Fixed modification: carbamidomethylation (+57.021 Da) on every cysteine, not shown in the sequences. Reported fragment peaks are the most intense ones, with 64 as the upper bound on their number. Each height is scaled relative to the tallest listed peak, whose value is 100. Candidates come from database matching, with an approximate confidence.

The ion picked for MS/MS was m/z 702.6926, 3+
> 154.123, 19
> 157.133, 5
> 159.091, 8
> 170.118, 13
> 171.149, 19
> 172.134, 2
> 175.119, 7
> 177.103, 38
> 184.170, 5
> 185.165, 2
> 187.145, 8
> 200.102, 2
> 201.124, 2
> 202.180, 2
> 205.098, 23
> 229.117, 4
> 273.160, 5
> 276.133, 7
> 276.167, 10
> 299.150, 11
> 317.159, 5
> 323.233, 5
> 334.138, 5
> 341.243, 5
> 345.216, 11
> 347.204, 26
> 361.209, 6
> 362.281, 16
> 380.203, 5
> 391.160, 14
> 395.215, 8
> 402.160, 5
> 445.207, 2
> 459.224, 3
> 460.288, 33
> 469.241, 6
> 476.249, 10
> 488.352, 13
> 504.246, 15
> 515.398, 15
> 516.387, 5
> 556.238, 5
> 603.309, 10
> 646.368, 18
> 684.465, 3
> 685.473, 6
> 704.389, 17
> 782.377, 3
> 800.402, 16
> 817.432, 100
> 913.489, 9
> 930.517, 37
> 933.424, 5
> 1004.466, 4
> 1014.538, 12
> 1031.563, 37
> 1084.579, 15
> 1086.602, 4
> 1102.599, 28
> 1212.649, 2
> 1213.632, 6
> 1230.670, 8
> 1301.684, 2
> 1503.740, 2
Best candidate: GFADLVSDAGAATLNGWLATR [0.99]
Modifications: none; Monoisotopic mass: 2105.0542 Da; Precursor mass error: +0.9 ppm; Share of listed intensity explained: 69%; Protein's organism: Verticillium dahliae; Order not shown by the fragments: G1-F2, S7-D8, N15-G16
Annotated peaks:
  817.432 y7
  177.103 a2
  1031.563 y9
  930.517 y8
  460.288 y4
  1102.599 y10
  347.204 y3
  205.098 b2
  646.368 y5
  800.402 y7-NH3
  504.246 b5
  1084.579 y10-H2O
  391.160 b4
  1014.538 y9-NH3
  276.167 y2
  603.309 b6
  476.249 a5
  913.489 y8-NH3
  159.091 immonium W
  1230.670 y12
  175.119 y1
  276.133 b3
  1213.632 y12-NH3
  933.424 b10
  334.138 internal FAD
  229.117 internal DL
  1004.466 b11
  1212.649 y12-H2O
  1503.740 y15
  201.124 internal DL-CO
  200.102 internal AGA
  1301.684 y13

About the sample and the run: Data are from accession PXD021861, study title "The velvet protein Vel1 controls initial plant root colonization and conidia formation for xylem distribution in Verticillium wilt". The sample under study is from Verticillium dahliae JR2. Recorded for this sample: strain: JR2; material: mycelium; medium: potato dextrose medium; time: 72 h growth; extract: GFP-Trap affinity pull-down. The enzyme used for digestion was trypsin. Note that the instrument was Q Exactive HF. Fragments with a clear isotope pattern were recalculated as singly charged ions.